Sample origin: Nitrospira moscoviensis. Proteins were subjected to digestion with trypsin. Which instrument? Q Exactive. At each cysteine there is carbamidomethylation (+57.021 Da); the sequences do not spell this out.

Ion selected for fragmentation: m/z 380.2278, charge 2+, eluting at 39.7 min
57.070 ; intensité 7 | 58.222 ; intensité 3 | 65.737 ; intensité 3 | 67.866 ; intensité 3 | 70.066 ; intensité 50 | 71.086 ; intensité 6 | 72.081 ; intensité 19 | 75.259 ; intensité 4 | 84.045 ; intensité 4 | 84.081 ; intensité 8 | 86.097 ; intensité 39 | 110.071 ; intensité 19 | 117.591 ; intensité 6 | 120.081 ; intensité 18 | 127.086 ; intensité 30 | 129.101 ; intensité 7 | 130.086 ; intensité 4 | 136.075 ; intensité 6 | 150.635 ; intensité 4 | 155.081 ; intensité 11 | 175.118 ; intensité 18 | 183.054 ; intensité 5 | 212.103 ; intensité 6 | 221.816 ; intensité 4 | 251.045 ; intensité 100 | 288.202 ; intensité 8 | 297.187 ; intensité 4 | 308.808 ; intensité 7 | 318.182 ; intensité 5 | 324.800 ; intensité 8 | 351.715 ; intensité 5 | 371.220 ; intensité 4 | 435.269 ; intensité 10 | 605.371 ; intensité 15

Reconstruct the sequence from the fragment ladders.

From precursor m/z 380.2278 and charge 2+, the neutral mass comes to 758.441 Da.

y series, read from the C-terminus, beginning at water plus a proton (19.018):
y1 175.118: +156.100 = R
y2 288.202: +113.084 = L/I
y3 435.269: +147.067 = F
y5 605.371: +170.102 = tentatively A + V, or G + L/I, order unknown
Intact peptide (MH+) less the final y ion: 154.08 = tentatively G + P, order unknown

b-ion series, N-terminus onward, starting at 1.007 (a proton):
b2 155.081: +154.074 = tentatively G + P, order unknown
b3 212.103: +57.022 = G

Given the precursor mass, the b ion at 212.103 and the y ion at 435.269 break bonds that are 113.08 apart: L/I

Together the steps give [gap 154.074]GLFLR, with each open stretch written as its mass. Mass does not tell L from I, so L stands for either.

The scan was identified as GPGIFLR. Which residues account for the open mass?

154.074 = GP (calculated 154.074)
The peptide's calculated mass is 758.444 Da.

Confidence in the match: very high
Fragment ions:
* 70.07 = immonium P
* 86.10 = immonium L/I
* 120.08 = immonium F
* 127.09 = a(2)
* 155.08 = b(2)
* 175.12 = y(1)
* 212.10 = b(3)
* 288.20 = y(2)
* 318.18 = internal GIF
* 351.72 = y(6)++
* 371.22 = prec-H2O++
* 435.27 = y(3)
* 605.37 = y(5)